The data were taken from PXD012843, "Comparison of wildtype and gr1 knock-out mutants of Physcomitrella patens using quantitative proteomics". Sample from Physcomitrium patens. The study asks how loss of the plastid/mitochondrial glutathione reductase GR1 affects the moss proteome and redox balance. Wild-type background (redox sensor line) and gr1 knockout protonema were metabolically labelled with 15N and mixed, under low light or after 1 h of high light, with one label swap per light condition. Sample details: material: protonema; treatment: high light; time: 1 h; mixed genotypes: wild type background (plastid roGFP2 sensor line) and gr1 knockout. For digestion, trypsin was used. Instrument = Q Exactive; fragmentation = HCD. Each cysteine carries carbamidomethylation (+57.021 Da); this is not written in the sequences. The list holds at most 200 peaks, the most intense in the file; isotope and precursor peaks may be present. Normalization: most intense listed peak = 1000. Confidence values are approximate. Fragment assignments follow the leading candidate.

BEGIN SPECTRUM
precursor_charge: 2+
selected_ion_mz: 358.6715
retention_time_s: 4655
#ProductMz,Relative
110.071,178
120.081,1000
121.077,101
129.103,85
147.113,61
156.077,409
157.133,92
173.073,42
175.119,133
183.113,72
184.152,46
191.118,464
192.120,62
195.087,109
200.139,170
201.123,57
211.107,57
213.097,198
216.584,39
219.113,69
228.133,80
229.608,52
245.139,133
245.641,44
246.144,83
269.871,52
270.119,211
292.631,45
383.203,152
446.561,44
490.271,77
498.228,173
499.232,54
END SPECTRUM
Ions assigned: y(1) +H (156.077), y(2) +G (213.097), y(3) +G (270.119), y(4) +L (383.203), y(5) +D (498.228), b(2) +AF (219.113), y(2)-H2O (195.087), a(2) (191.118), LGG internal (228.133), imm H (110.071), imm F (120.081), a(2) isotope (192.120), y(5) isotope (499.232)
Sequences that fit:
#1 AFDLGGH: almost certain
Calculated mass: 715.3289 Da
Mass error: -0.7 ppm
Matched intensity: 68%
Bond coverage: 5 of 6